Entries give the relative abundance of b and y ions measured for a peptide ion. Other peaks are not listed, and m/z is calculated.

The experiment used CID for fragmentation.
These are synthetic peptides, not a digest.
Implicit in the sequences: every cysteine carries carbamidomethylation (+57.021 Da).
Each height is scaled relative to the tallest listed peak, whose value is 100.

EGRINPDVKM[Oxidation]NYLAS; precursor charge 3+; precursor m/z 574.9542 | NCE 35
177.087,7 "y2"
187.071,1 "b2"
290.171,2 "y3"
334.180,1 "b6++"
343.172,1 "b3"
391.693,4 "b7++"
441.227,10 "b8++"
453.234,3 "y4"
456.257,1 "b4"
471.242,2 "y8++"
505.275,3 "b9++"
570.299,1 "b5"
577.282,1 "y10++"
578.793,1 "b10++"
634.303,1 "y11++"
635.814,8 "b11++"
667.352,4 "b6"
714.313,1 "y6"
717.346,50 "b12++"
768.896,1 "y13++"
773.888,100 "b13++"
782.379,12 "b7"
797.406,1 "y14++"
809.406,57 "b14++"
842.408,3 "y7"
881.448,9 "b8"
941.476,1 "y8"
1009.543,1 "b9"
1056.503,1 "y9"
1156.578,1 "b10"

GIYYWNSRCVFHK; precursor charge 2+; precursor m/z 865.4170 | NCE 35
284.172,10 "y2"
334.176,8 "b3"
431.240,19 "y3"
467.240,2 "y7++"
497.239,5 "b4"
524.261,2 "y8++"
530.309,22 "y4"
617.301,7 "y9++"
650.301,11 "b10++"
683.319,9 "b5"
690.339,23 "y5"
698.833,12 "y10++"
723.835,6 "b11++"
780.364,52 "y11++"
792.364,100 "b12++"
797.362,3 "b6"
846.440,11 "y6"
884.394,1 "b7"
933.472,9 "y7"
1040.495,14 "b8"
1047.515,23 "y8"
1200.526,8 "b9"
1233.595,23 "y9"
1299.594,52 "b10"
1396.658,4 "y10"
1446.662,91 "b11"
1583.721,10 "b12"

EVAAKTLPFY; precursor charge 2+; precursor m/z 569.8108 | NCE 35
182.081,14 "y1"
229.118,5 "b2"
300.155,1 "b3"
329.150,5 "y2"
357.213,1 "b7++"
371.193,1 "b4"
405.740,1 "b8++"
426.202,100 "y3"
455.755,6 "y8++"
479.274,9 "b9++"
499.287,1 "b5"
539.286,5 "y4"
600.335,1 "b6"
640.334,5 "y5"
713.419,22 "b7"
768.429,14 "y6"
810.472,1 "b8"
839.466,6 "y7"
910.503,21 "y8"
957.540,9 "b9"

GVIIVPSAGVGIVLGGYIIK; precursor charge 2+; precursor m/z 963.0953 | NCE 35
270.181,1 "b3"
373.281,2 "y3"
383.265,10 "b4"
482.334,21 "b5"
536.344,2 "y4"
566.360,1 "y11++"
579.386,1 "b6"
593.366,3 "y5"
630.390,1 "y13++"
650.387,11 "y6"
666.419,1 "b7"
722.432,15 "y15++"
737.456,7 "b8"
763.471,7 "y7"
771.966,9 "y16++"
794.477,4 "b9"
828.508,4 "y17++"
862.540,8 "y8"
885.050,3 "y18++"
893.545,10 "b10"
934.585,3 "y19++"
950.567,4 "b11"
975.624,3 "y9"
1032.645,17 "y10"
1063.651,6 "b12"
1131.714,3 "y11"
1162.719,5 "b13"
1188.735,14 "y12"
1259.772,2 "y13"
1275.803,8 "b14"
1332.825,3 "b15"
1346.804,2 "y14"
1389.846,2 "b16"
1443.857,100 "y15"
1542.925,8 "y16"
1552.910,2 "b17"
1656.009,2 "y17"
1665.994,2 "b18"
1779.078,2 "b19"

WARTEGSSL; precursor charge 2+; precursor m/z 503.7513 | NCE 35
219.134,51 "y2"
258.124,14 "b2"
258.140,14 "b4++"
306.166,4 "y3"
322.661,1 "b5++"
351.172,3 "b6++"
363.187,9 "y4"
375.193,2 "y7++"
394.688,10 "b7++"
414.225,16 "b3"
438.204,100 "b8++"
492.230,4 "y5"
515.273,8 "b4"
593.278,9 "y6"
644.315,31 "b5"
701.337,17 "b6"
749.379,45 "y7"
788.369,68 "b7"
820.416,12 "y8"
875.401,40 "b8"

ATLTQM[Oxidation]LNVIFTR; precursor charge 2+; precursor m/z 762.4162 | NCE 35
276.167,12 "y2"
286.176,1 "b3"
375.219,7 "y6++"
387.224,7 "b4"
423.235,78 "y3"
505.279,3 "y8++"
515.282,6 "b5"
536.319,100 "y4"
569.308,7 "y9++"
619.832,47 "y10++"
635.388,21 "y5"
662.318,11 "b6"
676.374,43 "y11++"
726.898,10 "y12++"
749.430,41 "y6"
775.402,5 "b7"
862.515,28 "y7"
889.445,8 "b8"
988.513,38 "b9"
1009.550,30 "y8"
1101.597,29 "b10"
1137.609,24 "y9"
1238.656,13 "y10"
1248.666,11 "b11"
1349.713,6 "b12"
1351.740,2 "y11"

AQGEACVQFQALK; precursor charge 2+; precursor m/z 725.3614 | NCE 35
257.124,5 "b3"
260.197,6 "y2"
331.234,18 "y3"
386.167,14 "b4"
417.248,1 "y7++"
457.204,10 "b5"
459.293,19 "y4"
497.263,3 "y8++"
532.781,3 "y9++"
597.303,2 "y10++"
606.361,47 "y5"
617.235,17 "b6"
625.814,38 "y11++"
689.843,13 "y12++"
716.303,92 "b7"
734.420,58 "y6"
833.488,47 "y7"
844.362,18 "b8"
991.430,20 "b9"
993.519,86 "y8"
1064.556,90 "y9"
1119.489,18 "b10"
1190.526,13 "b11"
1193.598,11 "y10"
1250.620,100 "y11"
1303.610,30 "b12"

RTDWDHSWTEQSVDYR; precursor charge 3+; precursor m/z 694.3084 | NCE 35
258.156,1 "b2"
280.135,1 "b4++"
320.158,1 "y5++"
338.182,55 "y2"
373.183,8 "b3"
384.188,1 "y6++"
406.178,7 "b6++"
449.694,11 "b7++"
453.209,4 "y3"
499.233,1 "y8++"
542.733,9 "b8++"
552.278,4 "y4"
559.262,2 "b4"
592.273,2 "y9++"
593.257,6 "b9++"
635.789,3 "y10++"
639.310,14 "y5"
657.779,19 "b10++"
674.289,15 "b5"
704.318,3 "y11++"
721.808,17 "b11++"
761.831,1 "y12++"
765.324,7 "b12++"
767.368,10 "y6"
811.348,12 "b6"
814.858,3 "b13++"
854.871,9 "y13++"
872.372,100 "b14++"
896.411,12 "y7"
898.380,7 "b7"
912.385,1 "y14++"
953.903,3 "b15++"
962.908,1 "y15++"
997.458,20 "y8"
1084.459,3 "b8"
1183.538,7 "y9"
1185.507,2 "b9"
1270.570,3 "y10"
1314.550,2 "b10"
1442.608,1 "b11"